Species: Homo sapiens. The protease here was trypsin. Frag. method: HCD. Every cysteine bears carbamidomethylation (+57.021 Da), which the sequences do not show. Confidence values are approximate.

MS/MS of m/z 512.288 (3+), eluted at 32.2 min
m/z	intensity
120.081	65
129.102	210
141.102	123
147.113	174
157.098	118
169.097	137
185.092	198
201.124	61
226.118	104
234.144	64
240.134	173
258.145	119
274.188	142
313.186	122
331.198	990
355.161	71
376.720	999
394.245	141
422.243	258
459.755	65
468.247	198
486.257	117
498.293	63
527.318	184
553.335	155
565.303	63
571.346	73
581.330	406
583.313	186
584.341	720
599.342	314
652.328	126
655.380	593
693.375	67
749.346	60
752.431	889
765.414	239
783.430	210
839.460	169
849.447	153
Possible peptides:
1. EKDLLPSPAGPVPSK (99%)
PTMs: none
Molecular formula: C69H115N17O22
Calculated mass: 1533.8403 Da
Bonds covered: 11 of 14
Protein match: AF4/FMR2 family member 4 (AFF4, Q9UHB7)
Position in protein: 808-822
Taxon: Homo sapiens
Identified fragments:
120.081	65	none
129.102	210	y1-H2O
141.102	123	internal PA-CO
147.113	174	y1
157.098	118	y3-H2O²⁺
169.097	137	internal PA
185.092	198	internal PS
201.124	61	none
226.118	104	internal PAG
234.144	64	y2
240.134	173	b2-H2O
258.145	119	b2
274.188	142	none
313.186	122	y3-H2O
331.198	990	y3
355.161	71	b3-H2O
376.720	999	y8²⁺
394.245	141	none
422.243	258	internal PAGPV
459.755	65	y10-H2O²⁺
468.247	198	b4-H2O
486.257	117	b4
498.293	63	none
527.318	184	y5
553.335	155	none
565.303	63	none
571.346	73	a5
581.330	406	b5-H2O
583.313	186	none
584.341	720	y6
599.342	314	b5
652.328	126	none
655.380	593	y7
693.375	67	none
749.346	60	none
752.431	889	y8
765.414	239	b7-H2O
783.430	210	b7
839.460	169	y9
849.447	153	none